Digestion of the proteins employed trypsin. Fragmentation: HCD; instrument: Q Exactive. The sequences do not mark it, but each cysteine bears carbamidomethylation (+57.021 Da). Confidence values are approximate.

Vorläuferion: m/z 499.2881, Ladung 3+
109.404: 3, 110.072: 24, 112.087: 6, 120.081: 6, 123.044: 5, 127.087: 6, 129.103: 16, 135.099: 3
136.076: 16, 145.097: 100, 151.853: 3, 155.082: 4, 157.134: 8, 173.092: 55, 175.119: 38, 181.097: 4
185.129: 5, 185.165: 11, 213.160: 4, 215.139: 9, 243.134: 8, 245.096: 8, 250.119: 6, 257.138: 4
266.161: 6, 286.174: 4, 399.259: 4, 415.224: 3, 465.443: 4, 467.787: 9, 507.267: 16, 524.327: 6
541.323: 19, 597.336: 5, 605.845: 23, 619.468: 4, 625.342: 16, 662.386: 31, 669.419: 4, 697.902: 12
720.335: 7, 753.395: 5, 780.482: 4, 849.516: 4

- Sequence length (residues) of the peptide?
  It has 12 residues.

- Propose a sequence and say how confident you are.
  TALEFHKQPLRR (very strong, 99%)

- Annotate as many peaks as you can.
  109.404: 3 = none, 110.072: 24 = H immonium, 112.087: 6 = R-NH3 immonium, 120.081: 6 = F immonium, 123.044: 5 = none, 127.087: 6 = none, 129.103: 16 = none, 135.099: 3 = none
136.076: 16 = none, 145.097: 100 = a2, 151.853: 3 = none, 155.082: 4 = b2-H2O, 157.134: 8 = internal-AL-CO, 173.092: 55 = b2, 175.119: 38 = y1, 181.097: 4 = none
185.129: 5 = internal-AL, 185.165: 11 = none, 213.160: 4 = none, 215.139: 9 = internal-LE-CO, 243.134: 8 = internal-LE, 245.096: 8 = none, 250.119: 6 = none, 257.138: 4 = none
266.161: 6 = internal-HK, 286.174: 4 = b3, 399.259: 4 = y6^2, 415.224: 3 = b4, 465.443: 4 = none, 467.787: 9 = y7^2, 507.267: 16 = none, 524.327: 6 = y4-NH3
541.323: 19 = y8^2, 597.336: 5 = y9-NH3^2, 605.845: 23 = y9^2, 619.468: 4 = none, 625.342: 16 = none, 662.386: 31 = y10^2, 669.419: 4 = y5, 697.902: 12 = y11^2
720.335: 7 = none, 753.395: 5 = none, 780.482: 4 = y6-NH3, 849.516: 4 = none

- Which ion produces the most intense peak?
  m/z 145.097 is identified as a2, representing the first 2 residues (TA), charge 1+, minus CO.

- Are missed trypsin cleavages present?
  Count: 2. Location: after K7 and R11.